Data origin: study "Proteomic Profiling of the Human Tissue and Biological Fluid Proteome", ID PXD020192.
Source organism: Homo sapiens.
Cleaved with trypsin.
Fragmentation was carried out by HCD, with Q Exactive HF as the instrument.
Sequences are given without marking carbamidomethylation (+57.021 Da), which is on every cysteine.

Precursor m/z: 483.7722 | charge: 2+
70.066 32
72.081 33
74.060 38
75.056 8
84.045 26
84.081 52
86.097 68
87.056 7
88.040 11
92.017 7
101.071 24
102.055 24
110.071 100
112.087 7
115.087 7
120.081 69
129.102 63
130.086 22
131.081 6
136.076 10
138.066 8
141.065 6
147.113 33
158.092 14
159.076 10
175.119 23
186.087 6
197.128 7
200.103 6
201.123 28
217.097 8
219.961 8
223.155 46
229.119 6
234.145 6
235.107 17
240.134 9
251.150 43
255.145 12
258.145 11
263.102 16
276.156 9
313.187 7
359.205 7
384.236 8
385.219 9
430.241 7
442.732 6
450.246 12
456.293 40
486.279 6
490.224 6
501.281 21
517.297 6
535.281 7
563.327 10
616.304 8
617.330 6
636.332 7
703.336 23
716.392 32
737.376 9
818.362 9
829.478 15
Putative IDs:
1. HLAQLQEK (99%)
Modified residues: none
Chemical formula: C42H71N13O13
Monoisotopic mass: 965.5294 Da
Mass error: +0.4 ppm
Cleavages seen: 6 of 7
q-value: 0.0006
Protein: Phytanoyl-CoA hydroxylase-interacting protein (PHYHIP, Q92561)
Residues: 119-126
Taxon: Homo sapiens
Measured neutral mass: 965.530 Da
Peptide ends: one end was not made by the enzyme
Order not fixed by the main ion series: A3-Q4
Matched peaks: imm(E-H2O) 84.045, imm(K-NH3) 84.081, imm(L/I) 86.097, imm(Q) 101.071, imm(E) 102.055, imm(H) 110.071, y1-H2O 129.102, y1-NH3 130.086, y1 147.113, a2 223.155, b2 251.150, y2-H2O 258.145, y2 276.156, internal LAQ 313.187, b4 450.246, y4 517.297, b5 563.327, y6 716.392, y7 829.478